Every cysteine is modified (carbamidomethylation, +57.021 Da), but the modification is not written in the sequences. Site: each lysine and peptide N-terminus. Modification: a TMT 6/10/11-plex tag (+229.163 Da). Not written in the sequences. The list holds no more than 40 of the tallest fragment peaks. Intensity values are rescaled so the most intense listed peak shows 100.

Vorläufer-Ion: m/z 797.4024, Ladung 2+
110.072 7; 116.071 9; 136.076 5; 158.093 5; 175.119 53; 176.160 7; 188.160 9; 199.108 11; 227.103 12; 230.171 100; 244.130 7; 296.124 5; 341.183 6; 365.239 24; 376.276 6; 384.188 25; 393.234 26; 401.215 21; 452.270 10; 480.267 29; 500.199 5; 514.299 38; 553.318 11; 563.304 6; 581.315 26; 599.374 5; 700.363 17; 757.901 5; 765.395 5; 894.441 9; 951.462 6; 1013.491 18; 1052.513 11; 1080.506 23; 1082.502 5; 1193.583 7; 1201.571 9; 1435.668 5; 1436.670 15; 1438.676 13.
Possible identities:
1) YSTPSEGEIPER (secure, 99%)
Mass error: +1.1 ppm; Share of listed intensity explained: 83%; Bond coverage: 9 of 11; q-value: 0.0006; Protein match: Isoform 3 of Titin (Ttn, A2ASS6-3); Position in protein: 4921-4932; Stretches of unproven order: P4-S5, P10-E11
Labelled peaks:
whole tag: 230.171
y1: 175.119
y4: 514.299
b2: 480.267
b3: 581.315
b1: 393.234
y3-NH3: 384.188
a1: 365.239
b8: 1080.506
y3: 401.215
y9: 1013.491
y6: 700.363
internal PE: 227.103
a8: 1052.513
internal TP: 199.108
a3: 553.318
a2: 452.270
b6: 894.441
y11: 1201.571
b9: 1193.583
b7: 951.462
b3-H2O: 563.304
immonium Y: 136.076
internal PSEGE: 500.199
b5: 765.395
y1-NH3: 158.093

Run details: The sample was prepared from Mus musculus. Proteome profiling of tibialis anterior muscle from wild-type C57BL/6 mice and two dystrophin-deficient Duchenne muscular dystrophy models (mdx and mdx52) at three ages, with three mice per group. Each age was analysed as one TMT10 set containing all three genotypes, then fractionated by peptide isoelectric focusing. Experimental condition: strain: C57BL/6 background; material: tibialis anterior muscle; health: mixed: healthy and Duchenne muscular dystrophy models; time: 80 weeks of age; multiplexed genotypes: wild type, mdx, mdx52 (3 mice each); fraction: IEF fraction 34. Digestion: trypsin. MS/MS on Q Exactive, fragmentation by HCD.